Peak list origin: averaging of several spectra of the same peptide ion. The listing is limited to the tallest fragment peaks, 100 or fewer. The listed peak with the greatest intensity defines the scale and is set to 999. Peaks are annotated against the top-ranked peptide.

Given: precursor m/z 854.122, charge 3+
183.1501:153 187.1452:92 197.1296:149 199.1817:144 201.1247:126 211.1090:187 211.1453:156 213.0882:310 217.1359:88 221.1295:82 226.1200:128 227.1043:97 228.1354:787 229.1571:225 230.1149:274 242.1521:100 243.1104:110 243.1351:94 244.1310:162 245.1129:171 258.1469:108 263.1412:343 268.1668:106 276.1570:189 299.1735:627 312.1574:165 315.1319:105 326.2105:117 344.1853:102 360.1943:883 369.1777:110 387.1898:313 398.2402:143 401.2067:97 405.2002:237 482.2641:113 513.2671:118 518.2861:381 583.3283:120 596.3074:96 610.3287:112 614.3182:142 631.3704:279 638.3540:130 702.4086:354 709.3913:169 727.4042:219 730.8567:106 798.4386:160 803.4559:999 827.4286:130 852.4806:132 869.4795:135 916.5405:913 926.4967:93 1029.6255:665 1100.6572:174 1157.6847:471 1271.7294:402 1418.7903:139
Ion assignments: 276.1570: y(2) | 405.2002: y(3) | 518.2861: y(4) | 631.3704: y(5) | 702.4086: y(6) | 803.4559: y(7) | 916.5405: y(8) | 1029.6255: y(9) | 1100.6572: y(10) | 1157.6847: y(11) | 1271.7294: y(12) | 1418.7903: y(13) | 228.1354: b(2) | 299.1735: b(3) | 398.2402: b(4) | 513.2671: b(5) | 614.3182: b(6) | 727.4042: b(7) | 798.4386: b(8) | 869.4795: b(9) | 926.4967: b(10) | 258.1469: y(2)-H2O | 387.1898: y(3)-H2O | 211.1090: b(2)-NH3 | 596.3074: b(6)-H2O | 709.3913: b(7)-H2O | 242.1521: internal GAL | 243.1104: internal NGA | 243.1351: internal LE | 315.1319: internal AAGD | 401.2067: internal DTIA
Rank 1: VQAVDTIAAGDTFNGALITALLEEK
Chance of being right: 0.99
Modifications: none | Elemental formula: C113H186N28O39 | Calculated mass: 2559.3432 Da | Explained intensity: 64% | Bond coverage: 21 of 24 | From protein: Ribokinase (rbsK, P0A9J6) | Protein positions: 245-269 | Stretches of unproven order: V1-Q2, D11-T12, E24-K25

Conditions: Species: Escherichia coli. Fragmentation | HCD.